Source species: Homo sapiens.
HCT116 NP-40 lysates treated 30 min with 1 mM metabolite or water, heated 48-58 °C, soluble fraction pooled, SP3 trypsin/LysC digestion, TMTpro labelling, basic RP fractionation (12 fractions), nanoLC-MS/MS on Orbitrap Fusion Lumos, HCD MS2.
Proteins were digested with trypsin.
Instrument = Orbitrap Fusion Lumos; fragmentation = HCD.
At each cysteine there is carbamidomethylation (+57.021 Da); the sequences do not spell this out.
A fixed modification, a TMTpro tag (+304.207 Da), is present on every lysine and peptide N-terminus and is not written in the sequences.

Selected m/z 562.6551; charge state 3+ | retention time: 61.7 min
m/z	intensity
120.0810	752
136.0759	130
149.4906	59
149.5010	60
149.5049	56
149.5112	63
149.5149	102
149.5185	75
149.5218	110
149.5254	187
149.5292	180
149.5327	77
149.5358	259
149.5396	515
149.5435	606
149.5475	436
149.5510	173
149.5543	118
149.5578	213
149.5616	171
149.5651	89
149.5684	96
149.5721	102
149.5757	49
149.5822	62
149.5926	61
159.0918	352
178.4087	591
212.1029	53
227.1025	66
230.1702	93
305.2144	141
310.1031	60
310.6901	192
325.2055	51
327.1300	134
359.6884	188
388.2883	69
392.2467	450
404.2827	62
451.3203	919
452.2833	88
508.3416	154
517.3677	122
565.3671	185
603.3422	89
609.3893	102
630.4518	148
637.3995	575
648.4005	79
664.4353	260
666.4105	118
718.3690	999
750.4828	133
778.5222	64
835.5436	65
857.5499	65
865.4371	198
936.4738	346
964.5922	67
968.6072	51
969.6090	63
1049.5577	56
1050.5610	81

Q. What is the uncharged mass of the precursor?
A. Taking the proton mass 1.00728 off the m/z and then multiplying by 3 gives 1684.943 Da.

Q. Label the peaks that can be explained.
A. y1+ 451.3203 | y2+ 637.3995 | y3+ 750.4828 | b1+ 392.2467 | b3+ 603.3422 | b4+ 718.3690 | b5+ 865.4371 | b6+ 936.4738 | b7+ 1049.5577 | y2-NH3++ 310.6901 | internal-PN 212.1029 | internal-PND 327.1300 | imm F 120.0810 | imm W 159.0918 | whole tag 305.2144

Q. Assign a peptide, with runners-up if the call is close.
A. SPNDFALWK, probability 99%

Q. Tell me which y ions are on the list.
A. y1, y2 and y3.

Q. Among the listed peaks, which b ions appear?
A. b1, b3, b4, b5, b6 and b7.

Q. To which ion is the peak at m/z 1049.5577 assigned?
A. m/z 1049.5577 is labelled b7+, which refers to the first 7 residues (SPNDFAL), charge 1+.

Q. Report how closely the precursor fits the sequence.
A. Expected m/z 562.6551; deviation 0.0 ppm.